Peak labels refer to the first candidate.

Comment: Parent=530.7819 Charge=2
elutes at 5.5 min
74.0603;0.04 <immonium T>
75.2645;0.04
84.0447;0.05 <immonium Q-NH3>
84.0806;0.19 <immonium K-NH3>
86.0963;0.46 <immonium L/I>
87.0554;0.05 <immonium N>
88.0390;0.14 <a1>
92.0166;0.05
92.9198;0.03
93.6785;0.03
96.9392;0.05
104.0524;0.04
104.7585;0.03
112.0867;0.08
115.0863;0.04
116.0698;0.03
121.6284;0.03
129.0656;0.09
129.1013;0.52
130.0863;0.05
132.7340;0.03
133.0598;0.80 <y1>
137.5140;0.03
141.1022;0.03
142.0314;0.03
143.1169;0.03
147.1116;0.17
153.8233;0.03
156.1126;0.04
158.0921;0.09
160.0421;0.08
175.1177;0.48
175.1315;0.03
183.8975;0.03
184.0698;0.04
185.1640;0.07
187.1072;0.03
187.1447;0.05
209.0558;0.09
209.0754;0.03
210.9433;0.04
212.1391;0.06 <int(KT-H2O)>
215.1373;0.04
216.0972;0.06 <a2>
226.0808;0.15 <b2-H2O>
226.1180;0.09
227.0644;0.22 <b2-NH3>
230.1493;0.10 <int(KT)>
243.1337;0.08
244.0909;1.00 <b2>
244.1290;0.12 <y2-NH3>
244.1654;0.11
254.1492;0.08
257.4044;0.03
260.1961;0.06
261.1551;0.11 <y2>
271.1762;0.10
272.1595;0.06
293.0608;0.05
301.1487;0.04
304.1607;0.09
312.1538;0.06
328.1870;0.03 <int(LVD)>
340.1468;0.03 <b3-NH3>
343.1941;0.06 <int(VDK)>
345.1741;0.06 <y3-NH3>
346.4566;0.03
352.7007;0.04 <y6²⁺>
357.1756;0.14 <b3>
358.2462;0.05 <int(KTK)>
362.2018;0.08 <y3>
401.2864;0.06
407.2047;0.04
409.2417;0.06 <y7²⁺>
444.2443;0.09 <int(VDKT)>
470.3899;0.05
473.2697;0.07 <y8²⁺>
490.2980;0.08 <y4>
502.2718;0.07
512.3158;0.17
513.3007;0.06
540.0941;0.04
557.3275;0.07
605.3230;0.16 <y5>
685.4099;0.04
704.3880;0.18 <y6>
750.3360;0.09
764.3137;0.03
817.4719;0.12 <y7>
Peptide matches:
  DQLVDKTKN, probability 99%
Mass error: -6.4 ppm; Bond coverage: 8 of 8; Taxon: Nitrospira moscoviensis; Stretches of unproven order: none

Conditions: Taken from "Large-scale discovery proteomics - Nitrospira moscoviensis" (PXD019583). The analysed material came from Nitrospira moscoviensis. Experimental condition: run type: fraction series; strain: M-1; genome: NZ_CP011801.1; material: cells; medium: NOB mineral salts medium with nitrite; setting: membrane bioreactor, steady state; extract: soluble protein fraction, high pH reversed-phase fractionated; fraction: high pH fraction 1. Enzyme: trypsin. Acquired on Q Exactive.